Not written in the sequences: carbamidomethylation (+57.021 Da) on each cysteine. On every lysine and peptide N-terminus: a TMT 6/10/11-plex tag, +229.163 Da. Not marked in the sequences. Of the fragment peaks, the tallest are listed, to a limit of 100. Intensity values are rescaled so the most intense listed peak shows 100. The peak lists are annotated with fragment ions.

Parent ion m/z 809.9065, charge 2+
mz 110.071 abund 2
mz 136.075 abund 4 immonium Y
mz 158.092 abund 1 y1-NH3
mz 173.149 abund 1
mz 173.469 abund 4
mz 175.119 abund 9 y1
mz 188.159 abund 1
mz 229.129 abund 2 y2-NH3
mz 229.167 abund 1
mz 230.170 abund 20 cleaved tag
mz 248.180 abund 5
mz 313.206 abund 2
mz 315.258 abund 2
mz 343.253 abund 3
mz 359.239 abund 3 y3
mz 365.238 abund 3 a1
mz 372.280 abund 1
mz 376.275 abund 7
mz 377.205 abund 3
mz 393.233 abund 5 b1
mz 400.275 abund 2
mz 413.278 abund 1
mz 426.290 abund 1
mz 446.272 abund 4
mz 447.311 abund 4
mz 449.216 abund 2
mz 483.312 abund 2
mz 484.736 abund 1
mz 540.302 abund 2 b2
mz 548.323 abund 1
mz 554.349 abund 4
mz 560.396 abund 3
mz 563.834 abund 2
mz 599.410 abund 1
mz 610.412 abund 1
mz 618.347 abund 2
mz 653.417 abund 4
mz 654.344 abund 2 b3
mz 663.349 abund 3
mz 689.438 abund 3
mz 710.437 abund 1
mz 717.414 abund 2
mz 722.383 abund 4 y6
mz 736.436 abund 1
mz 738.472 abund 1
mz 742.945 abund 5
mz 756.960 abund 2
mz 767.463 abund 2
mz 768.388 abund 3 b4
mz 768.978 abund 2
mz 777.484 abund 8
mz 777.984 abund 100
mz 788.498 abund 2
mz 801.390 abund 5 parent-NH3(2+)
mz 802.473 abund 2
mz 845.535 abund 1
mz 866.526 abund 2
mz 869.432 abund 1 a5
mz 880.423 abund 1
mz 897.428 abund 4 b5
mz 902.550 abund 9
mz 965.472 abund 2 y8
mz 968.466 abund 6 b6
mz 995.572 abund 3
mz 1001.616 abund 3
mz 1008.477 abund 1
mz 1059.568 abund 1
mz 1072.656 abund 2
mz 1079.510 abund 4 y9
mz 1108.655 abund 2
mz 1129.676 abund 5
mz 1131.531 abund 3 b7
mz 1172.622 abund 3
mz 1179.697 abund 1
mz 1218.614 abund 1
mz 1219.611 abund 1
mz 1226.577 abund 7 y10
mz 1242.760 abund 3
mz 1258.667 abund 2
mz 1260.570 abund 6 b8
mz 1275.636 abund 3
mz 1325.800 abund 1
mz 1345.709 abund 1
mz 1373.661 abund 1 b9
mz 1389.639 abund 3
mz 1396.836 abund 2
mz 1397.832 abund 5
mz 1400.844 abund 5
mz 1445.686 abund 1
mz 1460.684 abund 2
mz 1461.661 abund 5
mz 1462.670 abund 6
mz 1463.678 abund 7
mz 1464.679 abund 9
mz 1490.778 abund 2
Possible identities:
- YFNNEAYEIAR	firm
Precursor error: -0.3 ppm | Intensity explained: 25% | From protein: Iron-sulfur clusters transporter ATM1, mitochondrial (CTHT_0050000, G0SBE6) | Organism: Chaetomium thermophilum | Precursor neutral mass: 1617.798 Da | Order not shown by the fragments: none
Likely co-fragmented peptide: LGPIQMSTDTAVR [z=2] - b2 400.275, y4 446.272, b4 610.412, b5 738.472, y8 880.423, y9 1008.477, b9 1172.622, y11 1218.614, y12 1275.636

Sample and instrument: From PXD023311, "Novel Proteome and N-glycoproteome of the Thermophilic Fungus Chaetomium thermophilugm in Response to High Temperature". The sample was sourced from Thermochaetoides thermophila. Protease used: trypsin. MS2 spectra: HCD, acquired on Q Exactive Plus.